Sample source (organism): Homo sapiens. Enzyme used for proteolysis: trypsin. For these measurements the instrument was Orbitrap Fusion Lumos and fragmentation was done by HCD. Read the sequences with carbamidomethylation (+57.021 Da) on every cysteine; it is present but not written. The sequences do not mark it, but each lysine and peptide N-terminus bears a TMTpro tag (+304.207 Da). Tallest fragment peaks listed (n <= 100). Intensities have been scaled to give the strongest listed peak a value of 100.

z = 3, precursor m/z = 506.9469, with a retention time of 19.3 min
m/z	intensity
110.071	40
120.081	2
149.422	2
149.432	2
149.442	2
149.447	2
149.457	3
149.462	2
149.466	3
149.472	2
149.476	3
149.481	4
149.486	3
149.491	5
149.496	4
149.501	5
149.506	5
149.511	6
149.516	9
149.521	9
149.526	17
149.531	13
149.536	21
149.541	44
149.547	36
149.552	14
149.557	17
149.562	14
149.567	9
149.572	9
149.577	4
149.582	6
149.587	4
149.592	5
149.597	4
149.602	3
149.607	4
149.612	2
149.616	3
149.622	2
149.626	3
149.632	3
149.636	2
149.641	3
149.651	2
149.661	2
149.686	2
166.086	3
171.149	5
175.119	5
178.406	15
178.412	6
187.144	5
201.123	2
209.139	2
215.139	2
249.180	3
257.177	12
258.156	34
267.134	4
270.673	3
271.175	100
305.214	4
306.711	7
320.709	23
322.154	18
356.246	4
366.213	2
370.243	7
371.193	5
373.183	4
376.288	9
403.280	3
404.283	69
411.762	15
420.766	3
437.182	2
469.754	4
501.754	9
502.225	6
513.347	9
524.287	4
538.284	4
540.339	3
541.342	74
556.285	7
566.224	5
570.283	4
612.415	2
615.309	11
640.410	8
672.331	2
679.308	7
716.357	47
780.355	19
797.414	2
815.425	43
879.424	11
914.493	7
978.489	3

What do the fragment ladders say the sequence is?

The 3+ precursor at m/z 506.9469 corresponds to a neutral mass of 1517.819 Da.

The y ions, taken from the C-terminus, build up from water plus a proton (19.018):
y1 175.119: +156.101 = R
y2 322.154: +147.035 = M(+15.99)
y3 437.182: +115.028 = D
y4 566.224: +129.042 = E
y5 679.308: +113.084 = L/I
y6 780.355: +101.047 = T
y7 879.424: +99.069 = V
y8 978.489: +99.065 = V
What is left from the last y ion to MH+: 540.34 = a gap, perhaps H + V, after taking off the terminal +304.21

b ladder from the N-terminus, baseline proton = 1.007:
b1 404.283: +403.276 = V with the terminal +304.21
b2 541.342: +137.059 = H
b3 640.410: +99.068 = V

The peptide that matches is VHVVTLEDM[Oxidation]R, with a calculated mass of 1517.820 Da. The ladders do not distinguish L from I.

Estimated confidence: 0.99
Ion assignments: imm H 110.071, y1 175.119, int. TL-CO 187.144, int. VT 201.123, int. TL 215.139, y2-CH4SO 258.156, b2 2+ 271.175, whole tag 305.214, b3 2+ 320.709, y2 322.154, b4 2+ 370.243, y3-CH4SO 373.183, a1 376.288, b1 404.283, b5-H2O 2+ 411.762, b5 2+ 420.766, y3 437.182, y4-CH4SO 502.225, a2 513.347, b2 541.342, y4 566.224, a3 612.415, y5-CH4SO 615.309, b3 640.410, y5 679.308, y6-CH4SO 716.357, y6 780.355, y7-CH4SO 815.425, y7 879.424, y8-CH4SO 914.493, y8 978.489